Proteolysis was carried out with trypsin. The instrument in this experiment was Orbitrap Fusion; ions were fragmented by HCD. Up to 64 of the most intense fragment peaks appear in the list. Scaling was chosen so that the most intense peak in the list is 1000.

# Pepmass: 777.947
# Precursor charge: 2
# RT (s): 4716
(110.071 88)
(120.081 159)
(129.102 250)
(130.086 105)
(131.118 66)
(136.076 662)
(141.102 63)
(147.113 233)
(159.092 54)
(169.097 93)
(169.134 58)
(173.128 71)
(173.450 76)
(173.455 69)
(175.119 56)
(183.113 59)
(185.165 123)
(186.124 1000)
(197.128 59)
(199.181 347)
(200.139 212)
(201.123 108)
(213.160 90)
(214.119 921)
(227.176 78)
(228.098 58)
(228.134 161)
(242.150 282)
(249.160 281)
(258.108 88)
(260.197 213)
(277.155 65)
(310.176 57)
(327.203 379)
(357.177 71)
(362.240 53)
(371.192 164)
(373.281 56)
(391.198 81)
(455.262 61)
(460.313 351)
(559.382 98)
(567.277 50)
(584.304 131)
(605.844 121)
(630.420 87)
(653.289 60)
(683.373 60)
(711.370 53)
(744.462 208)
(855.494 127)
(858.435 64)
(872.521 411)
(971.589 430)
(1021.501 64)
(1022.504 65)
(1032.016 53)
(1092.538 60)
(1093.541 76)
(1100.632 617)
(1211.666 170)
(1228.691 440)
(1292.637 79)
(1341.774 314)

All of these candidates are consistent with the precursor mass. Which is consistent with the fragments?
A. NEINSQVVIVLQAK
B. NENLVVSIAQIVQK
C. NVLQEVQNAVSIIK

C, that is, NVLQEVQNAVSIIK. Totals of matched b and y ions: 2 for A, 1 for B and 17 for C.

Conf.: 99%
Assigned peaks:
y1-H2O 129.10
y1-NH3 130.09
y1 147.11
internal SI-CO 173.13
internal SI-H2O 183.11
internal VL-CO 185.17
a2 186.12
internal VQ-CO 200.14
internal SI 201.12
internal VL 213.16
b2 214.12
internal VQ 228.13
internal LQ 242.15
internal QE 258.11
y2 260.20
b3-NH3 310.18
b3 327.20
internal QEV 357.18
internal LQE 371.19
y3 373.28
b4 455.26
y4 460.31
y5 559.38
b5-NH3 567.28
b5 584.30
y11-H2O^2 605.84
y6 630.42
b6 683.37
y7 744.46
y8-NH3 855.49
y8 872.52
y9 971.59
y10 1100.63
y11-NH3 1211.67
y11 1228.69
y12 1341.77
Another precursor seems to contribute: IIGDETDMYAQAYFAYDSKK [z=3] - b2 227.18, y3 362.24, y6 711.37, y7 858.44, y8 1021.50, y9 1092.54